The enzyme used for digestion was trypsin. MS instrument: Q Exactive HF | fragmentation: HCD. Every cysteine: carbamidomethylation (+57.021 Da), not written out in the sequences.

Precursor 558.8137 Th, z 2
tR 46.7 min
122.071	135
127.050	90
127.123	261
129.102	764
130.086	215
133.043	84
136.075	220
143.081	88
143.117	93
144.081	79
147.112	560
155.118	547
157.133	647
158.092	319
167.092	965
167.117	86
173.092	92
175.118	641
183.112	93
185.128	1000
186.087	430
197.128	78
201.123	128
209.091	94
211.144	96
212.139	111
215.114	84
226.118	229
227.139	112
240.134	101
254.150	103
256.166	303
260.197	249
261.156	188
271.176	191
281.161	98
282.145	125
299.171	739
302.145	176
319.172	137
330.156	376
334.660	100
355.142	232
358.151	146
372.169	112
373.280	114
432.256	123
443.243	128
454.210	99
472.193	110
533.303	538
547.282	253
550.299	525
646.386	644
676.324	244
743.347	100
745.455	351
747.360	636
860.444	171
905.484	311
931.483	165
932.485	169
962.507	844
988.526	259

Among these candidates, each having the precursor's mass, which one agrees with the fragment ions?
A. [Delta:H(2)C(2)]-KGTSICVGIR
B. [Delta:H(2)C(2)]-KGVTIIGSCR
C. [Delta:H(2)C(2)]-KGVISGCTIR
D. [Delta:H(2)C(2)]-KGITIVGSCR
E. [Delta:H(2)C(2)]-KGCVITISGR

Result: E, [Delta:H(2)C(2)]-KGCVITISGR. How many b and y ions match? 5 for A, 5 for B, 6 for C, 5 for D and 12 for E.

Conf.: high, 90%
Peak labels:
- a1, 127.123
- imm(C(cam)), 133.043
- b1, 155.118
- y1-NH3, 158.092
- y1, 175.118
- b2, 212.139
- y2-NH3, 215.114
- y3-NH3, 302.145
- y3, 319.172
- b3-NH3, 355.142
- b3, 372.169
- y4, 432.256
- b8++, 443.243
- b4-NH3, 454.210
- y5, 533.303
- p-NH3++, 550.299
- y6, 646.386
- y7, 745.455
- y8, 905.484
- y9, 962.507